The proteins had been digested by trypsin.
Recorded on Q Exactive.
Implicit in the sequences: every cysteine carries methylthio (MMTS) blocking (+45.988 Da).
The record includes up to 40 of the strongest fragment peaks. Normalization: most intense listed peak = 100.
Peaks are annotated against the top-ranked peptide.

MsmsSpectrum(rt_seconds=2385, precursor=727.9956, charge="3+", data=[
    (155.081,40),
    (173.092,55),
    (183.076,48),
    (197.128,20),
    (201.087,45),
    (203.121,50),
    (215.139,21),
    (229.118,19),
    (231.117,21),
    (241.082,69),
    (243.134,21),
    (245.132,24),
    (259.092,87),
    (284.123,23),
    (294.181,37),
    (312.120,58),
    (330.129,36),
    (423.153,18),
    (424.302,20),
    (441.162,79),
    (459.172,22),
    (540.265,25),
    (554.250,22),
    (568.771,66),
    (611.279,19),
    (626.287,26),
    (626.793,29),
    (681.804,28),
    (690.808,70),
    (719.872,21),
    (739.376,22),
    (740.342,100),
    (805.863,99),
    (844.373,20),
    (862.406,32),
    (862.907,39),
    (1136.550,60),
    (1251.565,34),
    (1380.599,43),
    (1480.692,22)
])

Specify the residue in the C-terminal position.
Lysine [K].

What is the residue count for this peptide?
19 amino acid residues.

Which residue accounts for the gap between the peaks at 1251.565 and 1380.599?
Subtraction gives 129.034, which matches the residue mass of glutamate (E) (129.043).

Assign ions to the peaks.
294.181 y2; 611.279 y5; 739.376 y6; 540.265 y9²⁺; 568.771 y10²⁺; 1251.565 y11; 626.287 y11²⁺; 1380.599 y12; 690.808 y12²⁺; 740.342 y13²⁺; 805.863 y14²⁺; 862.406 y15²⁺; 201.087 b2; 330.129 b3; 459.172 b4; 681.804 y12-H2O²⁺; 183.076 b2-H2O; 312.120 b3-H2O; 441.162 b4-H2O; 554.250 b5-H2O; 173.092 a2; 155.081 int(GP); 203.121 int(MV-CO); 215.139 int(EI-CO); 229.118 int(VE); 231.117 int(MV); 241.082 int(EE-H2O); 243.134 int(EI); 245.132 int(IM); 259.092 int(EE); 626.793 y11²⁺ isotope; 862.907 y15²⁺ isotope

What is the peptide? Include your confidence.
1. EAEEIMVEDGPNEKGEMFK - 99%